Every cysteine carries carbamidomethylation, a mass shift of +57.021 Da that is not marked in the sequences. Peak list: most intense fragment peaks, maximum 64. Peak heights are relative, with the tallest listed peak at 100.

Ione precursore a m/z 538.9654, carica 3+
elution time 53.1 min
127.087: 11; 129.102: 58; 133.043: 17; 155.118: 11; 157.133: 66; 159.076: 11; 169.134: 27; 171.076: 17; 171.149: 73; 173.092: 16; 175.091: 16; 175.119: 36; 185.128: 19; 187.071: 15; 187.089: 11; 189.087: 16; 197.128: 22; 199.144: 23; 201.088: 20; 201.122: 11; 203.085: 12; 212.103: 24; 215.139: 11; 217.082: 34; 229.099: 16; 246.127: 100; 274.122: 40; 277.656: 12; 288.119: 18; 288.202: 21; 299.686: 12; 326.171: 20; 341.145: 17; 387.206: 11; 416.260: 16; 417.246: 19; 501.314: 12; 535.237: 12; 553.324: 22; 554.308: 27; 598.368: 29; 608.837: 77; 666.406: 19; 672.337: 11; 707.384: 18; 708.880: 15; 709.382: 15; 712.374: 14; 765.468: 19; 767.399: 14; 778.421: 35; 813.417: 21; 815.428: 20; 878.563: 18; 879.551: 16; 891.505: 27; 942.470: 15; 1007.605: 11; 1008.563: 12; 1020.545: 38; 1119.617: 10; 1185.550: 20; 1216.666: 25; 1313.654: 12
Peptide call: VVAEPVELAQEFRK
ID confidence: high, 99%
Modifications: none; Formula: C73H119N19O22; Theoretical neutral mass: 1613.8777 Da; Mass error: -2.1 ppm; Explained intensity: 30%; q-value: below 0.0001
Matched peaks:
127.087: 11 = n/a; 129.102: 58 = y1-18; 133.043: 17 = n/a; 155.118: 11 = n/a; 157.133: 66 = n/a; 159.076: 11 = n/a; 169.134: 27 = n/a; 171.076: 17 = n/a; 171.149: 73 = a2; 173.092: 16 = n/a; 175.091: 16 = n/a; 175.119: 36 = n/a; 185.128: 19 = n/a; 187.071: 15 = n/a; 187.089: 11 = n/a; 189.087: 16 = n/a; 197.128: 22 = n/a; 199.144: 23 = b2; 201.088: 20 = n/a; 201.122: 11 = n/a; 203.085: 12 = n/a; 212.103: 24 = n/a; 215.139: 11 = n/a; 217.082: 34 = n/a; 229.099: 16 = n/a; 246.127: 100 = n/a; 274.122: 40 = n/a; 277.656: 12 = n/a; 288.119: 18 = n/a; 288.202: 21 = n/a; 299.686: 12 = n/a; 326.171: 20 = int. EPV; 341.145: 17 = n/a; 387.206: 11 = n/a; 416.260: 16 = n/a; 417.246: 19 = n/a; 501.314: 12 = n/a; 535.237: 12 = n/a; 553.324: 22 = n/a; 554.308: 27 = n/a; 598.368: 29 = n/a; 608.837: 77 = y10(2+); 666.406: 19 = n/a; 672.337: 11 = n/a; 707.384: 18 = y5; 708.880: 15 = y12(2+); 709.382: 15 = y12(2+) isotope; 712.374: 14 = n/a; 765.468: 19 = n/a; 767.399: 14 = n/a; 778.421: 35 = y6; 813.417: 21 = n/a; 815.428: 20 = n/a; 878.563: 18 = n/a; 879.551: 16 = n/a; 891.505: 27 = y7; 942.470: 15 = n/a; 1007.605: 11 = n/a; 1008.563: 12 = n/a; 1020.545: 38 = y8; 1119.617: 10 = y9; 1185.550: 20 = n/a; 1216.666: 25 = y10; 1313.654: 12 = n/a

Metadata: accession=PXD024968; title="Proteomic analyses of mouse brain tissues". The biological source of the sample is Mus musculus. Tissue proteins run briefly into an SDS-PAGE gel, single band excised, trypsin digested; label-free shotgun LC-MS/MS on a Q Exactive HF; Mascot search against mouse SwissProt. Digestion protease: trypsin. MS instrument: Q Exactive HF | fragmentation: HCD.